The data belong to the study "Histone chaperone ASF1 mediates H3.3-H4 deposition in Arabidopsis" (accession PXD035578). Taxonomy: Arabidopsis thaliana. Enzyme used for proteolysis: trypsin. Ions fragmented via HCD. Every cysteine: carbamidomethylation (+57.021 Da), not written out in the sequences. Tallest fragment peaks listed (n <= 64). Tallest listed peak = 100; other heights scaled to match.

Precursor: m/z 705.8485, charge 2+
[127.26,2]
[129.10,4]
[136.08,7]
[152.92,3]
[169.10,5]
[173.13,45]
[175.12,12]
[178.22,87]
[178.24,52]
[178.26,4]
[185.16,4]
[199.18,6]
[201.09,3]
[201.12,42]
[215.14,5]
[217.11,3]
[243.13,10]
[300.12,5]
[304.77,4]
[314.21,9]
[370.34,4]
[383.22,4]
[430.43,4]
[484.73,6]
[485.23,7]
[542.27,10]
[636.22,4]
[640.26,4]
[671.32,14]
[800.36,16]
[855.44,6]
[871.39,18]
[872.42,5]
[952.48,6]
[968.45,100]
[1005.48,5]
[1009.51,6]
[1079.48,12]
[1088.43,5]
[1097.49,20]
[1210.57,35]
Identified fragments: 175.12 (y1 +R) | 542.27 (y4 +FYG) | 671.32 (y5 +E) | 800.36 (y6 +E) | 871.39 (y7 +A) | 968.45 (y8 +P) | 484.73 (y8++) | 1097.49 (y9 +E) | 1210.57 (y10 +I) | 201.12 (b2 +TV) | 314.21 (b3 +I) | 1079.48 (y9-H2O) | 173.13 (a2) | 169.10 (internal-PA) | 201.09 (internal-AE) | 215.14 (internal-IE-CO) | 243.13 (internal-IE) | 136.08 (imm. Y) | 485.23 (y8++ 13C)
Putative peptide: TVIEPAEEFYGR (confidence 99%)
PTMs: none; Precursor error: -0.2 ppm; Explained intensity: 62%; Bond coverage: 8 of 11; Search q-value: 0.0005; Measured neutral mass: 1409.682 Da; Peptide ends: one end was not made by the enzyme; Order not fixed by the main ion series: T1-V2, F9-G11